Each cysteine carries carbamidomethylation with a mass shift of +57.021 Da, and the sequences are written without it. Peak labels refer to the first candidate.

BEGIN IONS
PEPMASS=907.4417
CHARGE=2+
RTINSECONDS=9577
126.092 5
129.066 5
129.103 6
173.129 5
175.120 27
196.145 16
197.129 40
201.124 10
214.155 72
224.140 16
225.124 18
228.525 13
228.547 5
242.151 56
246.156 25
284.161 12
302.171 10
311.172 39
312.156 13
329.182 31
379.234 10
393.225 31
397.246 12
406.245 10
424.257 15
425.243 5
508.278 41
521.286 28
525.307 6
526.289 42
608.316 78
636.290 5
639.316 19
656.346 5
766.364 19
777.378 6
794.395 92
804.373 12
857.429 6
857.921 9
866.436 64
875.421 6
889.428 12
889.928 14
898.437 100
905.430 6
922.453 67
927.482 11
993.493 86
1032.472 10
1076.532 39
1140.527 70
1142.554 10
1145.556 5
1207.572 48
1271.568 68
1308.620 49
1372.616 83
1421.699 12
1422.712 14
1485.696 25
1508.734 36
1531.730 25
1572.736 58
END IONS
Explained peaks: {"175.120": "y1 +R", "246.156": "y2 +A", "393.225": "y3 +F", "521.286": "y4 +Q", "608.316": "y5 +S", "794.395": "y6 +W", "922.453": "y7 +Q", "993.493": "y8 +A", "1140.527": "y9 +M[+15.9949]", "1271.568": "y10 +M", "636.290": "y10 2+", "1372.616": "y11 +T", "1485.696": "y12 +L", "1572.736": "y13 +S", "242.151": "b2 +QL", "329.182": "b3 +S", "905.430": "y7-NH3", "1076.532": "y9-CH4SO", "1207.572": "y10-CH4SO", "1308.620": "y11-CH4SO", "1421.699": "y12-CH4SO", "1508.734": "y13-CH4SO", "224.140": "b2-H2O", "225.124": "b2-NH3", "311.172": "b3-H2O", "312.156": "b3-NH3", "424.257": "b4-H2O", "425.243": "b4-NH3", "525.307": "b5-H2O", "526.289": "b5-NH3", "656.346": "b6-H2O", "214.155": "a2", "898.437": "precursor-H2O 2+", "173.129": "internal LS-CO", "201.124": "internal LS", "284.161": "internal SLT-H2O", "302.171": "internal SLT", "1422.712": "y12-CH4SO isotope"}
Suggested sequence: QLSLTMM[+15.9949]AQWSQFAR (very high, 99%)
PTMs: oxidation on M7
Molecular formula: C79H124N22O23S2
Calculated mass: 1812.8651 Da
Precursor mass error: +2.1 ppm
Backbone bonds with an ion: 13 of 14
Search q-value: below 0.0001
Measured neutral mass: 1812.869 Da

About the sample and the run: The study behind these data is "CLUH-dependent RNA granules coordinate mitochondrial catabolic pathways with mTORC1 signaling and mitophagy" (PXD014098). This one is from Mus musculus. Proteins extracted in 4% SDS, acetone precipitated, reduced/alkylated, LysC/trypsin digested, SDB-RPS StageTip desalted; Easy nLC 1000 with 50 cm C18 column, 240 min gradient, Q Exactive Plus DDA top10 HCD; MaxQuant LFQ. Recorded for this sample: material: primary hepatocytes; genotype: liver-specific Cluh knockout. Proteins were digested with trypsin. Acquired with HCD fragmentation.